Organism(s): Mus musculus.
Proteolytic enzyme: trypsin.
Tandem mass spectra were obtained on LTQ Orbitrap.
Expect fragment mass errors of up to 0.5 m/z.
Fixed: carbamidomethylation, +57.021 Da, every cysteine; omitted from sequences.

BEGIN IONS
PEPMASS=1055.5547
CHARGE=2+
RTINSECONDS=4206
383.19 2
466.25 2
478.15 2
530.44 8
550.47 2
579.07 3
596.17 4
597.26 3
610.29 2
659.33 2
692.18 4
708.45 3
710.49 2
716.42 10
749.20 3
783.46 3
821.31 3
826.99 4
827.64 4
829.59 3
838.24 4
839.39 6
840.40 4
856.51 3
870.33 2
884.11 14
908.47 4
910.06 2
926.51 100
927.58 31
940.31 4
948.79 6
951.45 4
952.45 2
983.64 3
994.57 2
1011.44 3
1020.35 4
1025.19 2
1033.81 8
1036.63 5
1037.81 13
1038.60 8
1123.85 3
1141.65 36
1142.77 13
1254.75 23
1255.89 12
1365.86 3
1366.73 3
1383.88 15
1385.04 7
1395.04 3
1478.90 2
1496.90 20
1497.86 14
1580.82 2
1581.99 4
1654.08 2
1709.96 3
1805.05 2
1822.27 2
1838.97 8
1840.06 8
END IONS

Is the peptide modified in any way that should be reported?
Nope.

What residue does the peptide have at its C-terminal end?
Arginine, R.

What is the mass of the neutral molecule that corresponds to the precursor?
Neutral mass = 2 × (m/z − 1.00728) = 2109.095 Da.

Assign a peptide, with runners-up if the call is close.
- TLENGVLELSKPLGEEEPR (confidence 99%)

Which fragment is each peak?
ion	m/z
y3-18	383.19
y4	530.44
y5	659.33
b7-17	710.49
y6	716.42
y13^2	749.20
y15^2	826.99
y7	829.59
b8-17	839.39
b8-17 M+1	840.40
b8	856.51
y16^2	884.11
y8-18	908.47
y8	926.51
y8 M+1	927.58
y17^2	948.79
y9-18	1036.63
y10	1141.65
y10 M+1	1142.77
y11	1254.75
y11 M+1	1255.89
y12-18	1365.86
y12	1383.88
y12 M+1	1385.04
y13-18	1478.90
y13	1496.90
y13 M+1	1497.86
b15	1580.82
b16	1709.96
b17	1838.97
b17 M+1	1840.06

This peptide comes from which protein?
Nestin (Nes, Q6P5H2), residues 597 to 615.